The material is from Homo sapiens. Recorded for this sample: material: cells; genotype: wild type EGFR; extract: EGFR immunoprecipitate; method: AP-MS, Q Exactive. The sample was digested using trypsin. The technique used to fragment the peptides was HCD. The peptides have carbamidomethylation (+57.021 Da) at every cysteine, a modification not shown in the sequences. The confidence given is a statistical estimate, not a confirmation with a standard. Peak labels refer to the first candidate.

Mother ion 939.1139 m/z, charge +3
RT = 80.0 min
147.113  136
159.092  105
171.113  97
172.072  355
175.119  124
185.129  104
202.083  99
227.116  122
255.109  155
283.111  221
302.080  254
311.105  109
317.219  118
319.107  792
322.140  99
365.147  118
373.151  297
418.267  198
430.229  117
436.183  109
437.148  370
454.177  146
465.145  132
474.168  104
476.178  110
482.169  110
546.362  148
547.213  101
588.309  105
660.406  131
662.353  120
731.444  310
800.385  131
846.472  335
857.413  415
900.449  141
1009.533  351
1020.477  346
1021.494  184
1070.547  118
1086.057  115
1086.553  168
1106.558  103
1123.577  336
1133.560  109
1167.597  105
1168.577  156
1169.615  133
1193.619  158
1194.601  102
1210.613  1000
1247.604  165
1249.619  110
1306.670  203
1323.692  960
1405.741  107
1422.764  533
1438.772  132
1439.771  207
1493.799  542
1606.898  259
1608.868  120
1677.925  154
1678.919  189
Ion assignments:
147.113 y_1
317.219 y_3
418.267 y_4
546.362 y_5
660.406 y_6
731.444 y_7
846.472 y_8
1009.533 y_9
1123.577 y_10
1210.613 y_11
1323.692 y_12
662.353 y_12(2+)
1422.764 y_13
1493.799 y_14
1606.898 y_15
1677.925 y_16
1086.057 y_20(2+)
1167.597 y_21(2+)
172.072 b_2
319.107 b_3
482.169 b_4
1106.558 y_10-NH3
1306.670 y_12-NH3
1405.741 y_13-NH3
255.109 b_3-CH4SO
302.080 b_3-NH3
465.145 b_4-NH3
454.177 a_4
171.113 int. AV
185.129 int. AL
202.083 int. NS
283.111 int. M(ox)Y-CO
311.105 int. M(ox)Y
322.140 int. SYA
365.147 int. NSY
436.183 int. NSYA
474.168 int. M(ox)YY
1086.553 y_20(2+) isotope
1678.919 y_16 isotope
Top candidate: GNM(ox)YYENSYALAVLSNYDANKTGLK
Est. probability: 99%
Other contenders: n/a
Mods: oxidation on M3
Elemental formula: C124H187N31O42S
Monoisotopic mass: 2814.3171 Da
Precursor error: +1.0 ppm
Bond coverage: 19 of 24
Protein match: Epidermal growth factor receptor (EGFR, P00533)
Residues the ladder does not order: G1-N2, E6-Y9, G23-L24